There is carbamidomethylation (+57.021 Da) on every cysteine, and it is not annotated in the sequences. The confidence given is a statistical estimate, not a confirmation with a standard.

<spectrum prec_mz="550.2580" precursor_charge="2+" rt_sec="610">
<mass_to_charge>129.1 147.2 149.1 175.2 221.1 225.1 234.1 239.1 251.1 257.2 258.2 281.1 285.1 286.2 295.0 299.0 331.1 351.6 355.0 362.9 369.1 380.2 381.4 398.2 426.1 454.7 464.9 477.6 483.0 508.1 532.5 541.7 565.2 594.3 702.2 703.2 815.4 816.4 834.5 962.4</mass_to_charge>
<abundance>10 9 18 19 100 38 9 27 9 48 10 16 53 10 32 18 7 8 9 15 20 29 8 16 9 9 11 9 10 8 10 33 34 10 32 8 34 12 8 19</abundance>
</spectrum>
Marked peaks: 147.2 = y1, 234.1 = y2, 508.1 = y4, 565.2 = y5, 702.2 = y6, 351.6 = y6(2+), 815.4 = y7, 962.4 = y8, 285.1 = b2, 398.2 = b3, 129.1 = y1-H2O, 331.1 = y3-NH3, 380.2 = b3-H2O, 257.2 = a2, 541.7 = prec-H2O(2+), 703.2 = y6+i, 816.4 = y7+i
Match: HFLHGCNSK
Estimated probability: 99%
Modifications: only the fixed ones; Error: -1.3 ppm; Intensity explained: 47%; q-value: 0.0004; Species: Homo sapiens; Order not shown by the fragments: C6-N7

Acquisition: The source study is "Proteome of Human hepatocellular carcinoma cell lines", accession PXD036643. Derived from Homo sapiens. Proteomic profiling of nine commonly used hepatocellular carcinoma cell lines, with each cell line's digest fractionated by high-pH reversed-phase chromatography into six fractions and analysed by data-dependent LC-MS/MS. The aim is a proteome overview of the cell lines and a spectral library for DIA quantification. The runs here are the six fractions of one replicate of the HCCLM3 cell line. Sample details: run type: fraction series; strain: HCCLM3; material: cultured cells; health: hepatocellular carcinoma; medium: DMEM with 10% fetal bovine serum; extract: whole-cell lysate tryptic peptides, high-pH reversed-phase fractionated; fraction: 4. Digestion of the proteins employed trypsin. Precursors were fragmented using HCD; instrument: Q Exactive HF. MS2 resolution: low (0.5 m/z tolerance).